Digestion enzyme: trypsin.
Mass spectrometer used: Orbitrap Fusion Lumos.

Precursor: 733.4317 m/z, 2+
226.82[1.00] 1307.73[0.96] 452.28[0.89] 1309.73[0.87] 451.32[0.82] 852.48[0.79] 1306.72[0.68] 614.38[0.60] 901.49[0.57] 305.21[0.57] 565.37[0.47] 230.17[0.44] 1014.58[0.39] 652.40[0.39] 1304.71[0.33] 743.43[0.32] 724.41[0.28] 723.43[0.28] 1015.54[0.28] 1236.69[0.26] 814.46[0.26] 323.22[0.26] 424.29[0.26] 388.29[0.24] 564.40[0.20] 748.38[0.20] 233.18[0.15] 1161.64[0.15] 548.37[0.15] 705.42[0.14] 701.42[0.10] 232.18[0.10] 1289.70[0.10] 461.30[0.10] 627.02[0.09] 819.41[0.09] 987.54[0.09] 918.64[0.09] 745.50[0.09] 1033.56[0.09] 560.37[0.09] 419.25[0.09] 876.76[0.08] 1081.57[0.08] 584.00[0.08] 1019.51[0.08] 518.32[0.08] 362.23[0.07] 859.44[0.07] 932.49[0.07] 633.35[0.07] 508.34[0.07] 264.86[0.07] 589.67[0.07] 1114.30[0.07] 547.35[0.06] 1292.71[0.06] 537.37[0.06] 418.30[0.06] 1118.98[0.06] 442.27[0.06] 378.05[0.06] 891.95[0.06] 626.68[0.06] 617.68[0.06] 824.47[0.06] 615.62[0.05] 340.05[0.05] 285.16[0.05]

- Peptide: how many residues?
  Length: 7 residues.

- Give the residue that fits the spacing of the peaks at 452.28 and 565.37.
  The interval measures 113.09 and matches leucine or isoleucine (L/I), residue mass 113.08.

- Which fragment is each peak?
    451.32 y1 +K(+304.21)
  614.38 y2 +Y
  743.43 y3 +E
  814.46 y4 +A
  901.49 y5 +S
  1014.58 y6 +L
  452.28 b1 +(+304.21)-F
  565.37 b2 +L
  652.40 b3 +S
  723.43 b4 +A
  852.48 b5 +E
  1015.54 b6 +Y
  547.35 b2-H2O
  705.42 b4-H2O
  424.29 a1
  537.37 a2
  305.21 tag ion

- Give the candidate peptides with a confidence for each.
  - (+304.21)-FLSAEYK(+304.21) [99%]

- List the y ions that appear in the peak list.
  y1, y2, y3, y4, y5 and y6.

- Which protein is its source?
  Uracil-DNA glycosylase (ung, Q6MHP0), residues 66 to 72.

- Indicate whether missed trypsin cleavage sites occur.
  Count: 0.